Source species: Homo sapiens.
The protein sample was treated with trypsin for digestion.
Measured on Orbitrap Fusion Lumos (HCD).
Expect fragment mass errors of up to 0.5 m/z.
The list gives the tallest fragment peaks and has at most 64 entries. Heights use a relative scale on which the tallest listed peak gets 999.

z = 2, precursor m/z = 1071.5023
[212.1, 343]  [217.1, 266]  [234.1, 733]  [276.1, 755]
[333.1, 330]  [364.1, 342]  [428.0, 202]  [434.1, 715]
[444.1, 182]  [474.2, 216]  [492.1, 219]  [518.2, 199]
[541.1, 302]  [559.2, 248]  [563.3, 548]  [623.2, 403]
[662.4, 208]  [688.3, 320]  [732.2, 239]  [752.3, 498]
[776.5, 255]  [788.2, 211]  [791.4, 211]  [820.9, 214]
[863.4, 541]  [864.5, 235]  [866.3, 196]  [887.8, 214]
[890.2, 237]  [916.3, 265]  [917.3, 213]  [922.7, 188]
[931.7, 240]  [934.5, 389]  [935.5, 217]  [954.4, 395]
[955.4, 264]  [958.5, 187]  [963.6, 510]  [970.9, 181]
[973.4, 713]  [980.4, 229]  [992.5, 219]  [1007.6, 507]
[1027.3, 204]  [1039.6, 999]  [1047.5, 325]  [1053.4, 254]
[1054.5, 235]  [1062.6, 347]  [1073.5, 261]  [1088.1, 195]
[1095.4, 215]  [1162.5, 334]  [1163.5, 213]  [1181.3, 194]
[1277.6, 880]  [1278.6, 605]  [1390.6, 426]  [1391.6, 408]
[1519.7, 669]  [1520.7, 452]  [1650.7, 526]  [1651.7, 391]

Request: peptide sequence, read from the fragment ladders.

The precursor, m/z 1071.5023 with charge state 2+, has neutral mass 2140.990 Da.

y series, C-terminal end first, starting from the mass of water plus a proton (19.018):
y2 234.1: +215.1 = a gap that could be K/Q + S, or N + T
y3 333.1: +99.0 = V
y4 434.1: +101.0 = T
y5 563.3: +129.2 = E
y6 662.4: +99.1 = V
y7 776.5: +114.1 = N
y8 863.4: +86.9 = S
y9 934.5: +71.1 = A
y10 1047.5: +113.0 = L/I
y11 1162.5: +115.0 = D
y12 1277.6: +115.1 = D
y13 1390.6: +113.0 = L/I
y14 1519.7: +129.1 = E
y15 1650.7: +131.0 = M
Subtract the last y ion from the whole peptide (MH+): 491.3 = a gap that this step does not resolve

b series from the N-terminal end, starting value H+ (1.007):
b2 217.1: +216.1 = a gap that could be D + T, or E + S
b3 364.1: +147.0 = possibly F, or M(+15.99)
b4 492.1: +128.0 = K/Q
b5 623.2: +131.1 = M
b6 752.3: +129.1 = E
b8 980.4: +228.1 = a gap that could be D + L/I, or E + V, or M + P, or N + N
b9 1095.4: +115.0 = D

From these steps alone: (216.1 Da)(147.0 Da)(K/Q)MELDDLASNVETV(215.1 Da). Read L as L or I.

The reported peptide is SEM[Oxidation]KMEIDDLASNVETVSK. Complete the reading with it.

The gap of 216.1 is SE, calculated 216.075.
The gap of 147.0 is M[Oxidation], calculated 147.035.
The gap of 215.1 is SK, calculated 215.127.
Total: 2140.987 Da calculated, 2140.990 Da from the precursor.

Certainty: firm
Fragment ions: 217.1 b2; 234.1 y2; 333.1 y3; 364.1 b3; 434.1 y4; 474.2 b4-H2O; 492.1 b4; 563.3 y5; 623.2 b5; 662.4 y6; 752.3 b6; 776.5 y7; 863.4 y8; 864.5 y8 isotope; 890.2 y16++; 916.3 y9-H2O; 934.5 y9; 935.5 y9 isotope; 963.6 y17++; 980.4 b8; 1047.5 y10; 1062.6 prec-H2O++; 1095.4 b9; 1162.5 y11; 1163.5 y11 isotope; 1277.6 y12; 1278.6 y12 isotope; 1390.6 y13; 1391.6 y13 isotope; 1519.7 y14; 1520.7 y14 isotope; 1650.7 y15; 1651.7 y15 isotope